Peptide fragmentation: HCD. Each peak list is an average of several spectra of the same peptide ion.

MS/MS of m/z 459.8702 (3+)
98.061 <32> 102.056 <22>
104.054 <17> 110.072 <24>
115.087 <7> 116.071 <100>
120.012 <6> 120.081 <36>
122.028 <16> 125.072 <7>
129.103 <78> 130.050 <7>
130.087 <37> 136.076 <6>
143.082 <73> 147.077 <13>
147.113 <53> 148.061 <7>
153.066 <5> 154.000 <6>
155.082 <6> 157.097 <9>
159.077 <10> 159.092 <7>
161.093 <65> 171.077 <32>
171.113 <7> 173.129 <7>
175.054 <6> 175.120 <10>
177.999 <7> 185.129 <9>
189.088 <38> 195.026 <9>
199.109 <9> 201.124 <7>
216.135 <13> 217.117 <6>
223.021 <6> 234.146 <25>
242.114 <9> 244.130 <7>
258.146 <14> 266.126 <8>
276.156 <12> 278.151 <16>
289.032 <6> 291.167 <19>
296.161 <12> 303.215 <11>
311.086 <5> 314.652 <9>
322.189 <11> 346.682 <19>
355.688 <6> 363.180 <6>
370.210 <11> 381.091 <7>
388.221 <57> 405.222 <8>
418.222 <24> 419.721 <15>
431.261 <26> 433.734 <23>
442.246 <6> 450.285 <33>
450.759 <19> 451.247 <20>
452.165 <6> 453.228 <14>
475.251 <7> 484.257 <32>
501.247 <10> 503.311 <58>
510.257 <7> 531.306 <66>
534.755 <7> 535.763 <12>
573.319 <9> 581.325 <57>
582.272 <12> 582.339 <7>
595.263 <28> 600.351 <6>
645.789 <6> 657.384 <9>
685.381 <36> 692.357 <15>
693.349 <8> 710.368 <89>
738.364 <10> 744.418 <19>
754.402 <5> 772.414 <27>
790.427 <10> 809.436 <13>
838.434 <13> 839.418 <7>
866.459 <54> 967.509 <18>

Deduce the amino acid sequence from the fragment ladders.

From precursor m/z 459.8702 and charge 3+, the neutral mass comes to 1376.589 Da.

With water plus a proton (19.018) as the starting point, the y ladder from the C-terminus reads:
y1 147.113: +128.095 = K
y2 303.215: +156.102 = R
y3 450.285: +147.070 = F
y4 581.325: +131.040 = M
y5 710.368: +129.043 = E
y6 809.436: +99.068 = V
y7 866.459: +57.023 = G
y8 967.509: +101.050 = T
Last y -> MH+ (whole peptide): 410.09 = a gap (residues unknown)

What the steps support is <gap 410.09>TGVEMFRK; they leave the rest open.

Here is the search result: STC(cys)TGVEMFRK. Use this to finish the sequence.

- STC(cys): calculated 410.093, observed 410.09
Calculated mass 1376.589 Da; observed 1376.589 Da.

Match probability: 0.99
Fragment ions: 147.113 [y1], 303.215 [y2], 450.285 [y3], 581.325 [y4], 291.167 [y4^2+], 710.368 [y5], 355.688 [y5^2+], 809.436 [y6], 405.222 [y6^2+], 866.459 [y7], 433.734 [y7^2+], 967.509 [y8], 484.257 [y8^2+], 595.263 [y9^2+], 645.789 [y10^2+], 189.088 [b2], 129.103 [y1-H2O], 130.087 [y1-NH3], 692.357 [y5-H2O], 346.682 [y5-H2O^2+], 475.251 [y8-H2O^2+], 171.077 [b2-H2O], 161.093 [a2], 258.146 [internal TGV], 381.091 [internal C(cys)TG], 102.056 [E immonium], 104.054 [M immonium], 120.081 [F immonium], 693.349 [y5-H2O isotope]